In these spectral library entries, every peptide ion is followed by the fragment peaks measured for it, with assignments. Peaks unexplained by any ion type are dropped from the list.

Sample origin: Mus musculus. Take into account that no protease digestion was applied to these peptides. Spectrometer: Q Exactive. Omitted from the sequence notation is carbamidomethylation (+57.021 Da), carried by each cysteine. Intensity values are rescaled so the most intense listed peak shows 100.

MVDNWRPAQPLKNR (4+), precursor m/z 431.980
[104.053, 29] imm(M);
[159.092, 6] imm(W);
[169.097, 4] internal-PA;
[175.119, 9] y1;
[187.108, 4] internal-VD-CO;
[203.121, 24] a2;
[215.102, 5] internal-VD;
[226.118, 2] internal-QP;
[230.077, 2] internal-DN;
[231.116, 3] b2;
[289.162, 3] y2;
[297.156, 2] internal-PAQ;
[530.341, 6] y4;
[572.257, 2] internal-DNWR;
[627.393, 65] y5;
[923.535, 9] y8;
[1079.644, 13] y9;
[1248.695, 6] y10-NH3;
[1265.719, 22] y10;
[1362.736, 8] y11-NH3;
[1379.762, 47] y11;
[1477.765, 12] y12-NH3;
[1494.789, 100] y12;
[1576.818, 10] y13-NH3;
[1593.860, 39] y13
Reliability: 99%

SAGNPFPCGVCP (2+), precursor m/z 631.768
[116.071, 100] y1;
[120.081, 82] imm(F);
[133.043, 47] imm(C(cam));
[159.076, 18] b2;
[258.089, 36] y2-H2O;
[276.101, 53] y2;
[315.111, 12] internal-PCG;
[317.127, 8] internal-CGV;
[330.137, 12] b4;
[409.182, 2] b5-H2O;
[410.164, 9] b5-NH3;
[414.179, 31] y4-H2O;
[427.192, 3] b5;
[432.185, 4] y4;
[557.238, 18] b6-NH3;
[574.206, 14] internal-PCGVC;
[574.268, 7] b6;
[658.299, 13] internal-PFPCGV;
[689.269, 20] y6;
[969.421, 2] b10-H2O;
[970.410, 12] b10-NH3;
[987.428, 25] b10;
[1130.429, 2] b11-NH3;
[1147.464, 6] b11
Reliability: 99%

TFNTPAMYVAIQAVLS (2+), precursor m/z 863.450
[101.070, 28] imm(Q);
[104.053, 5] imm(M);
[120.081, 100] imm(F);
[136.076, 57] imm(Y);
[143.118, 5] internal-VA-CO;
[171.112, 8] internal-VA;
[185.128, 11] internal-AI;
[185.165, 8] internal-VL-CO;
[198.086, 5] internal-NT-H2O;
[200.103, 12] internal-QA;
[201.122, 9] y2-H2O;
[213.159, 6] internal-VL;
[216.097, 11] internal-NT;
[219.133, 19] y2;
[221.127, 50] a2;
[242.149, 23] internal-IQ;
[249.122, 38] b2;
[299.171, 22] internal-QAV;
[313.186, 20] internal-AIQ;
[363.167, 9] b3;
[384.220, 9] internal-AIQA;
[412.254, 7] internal-VAIQ;
[463.197, 9] internal-PAMY;
[464.215, 37] b4;
[517.301, 7] y5;
[562.265, 8] internal-PAMYV;
[633.302, 14] internal-PAMYVA;
[763.338, 10] b7;
[926.408, 11] b8;
[1078.498, 22] b10-H2O;
[1096.505, 76] b10;
[1209.588, 52] b11
Reliability: 99%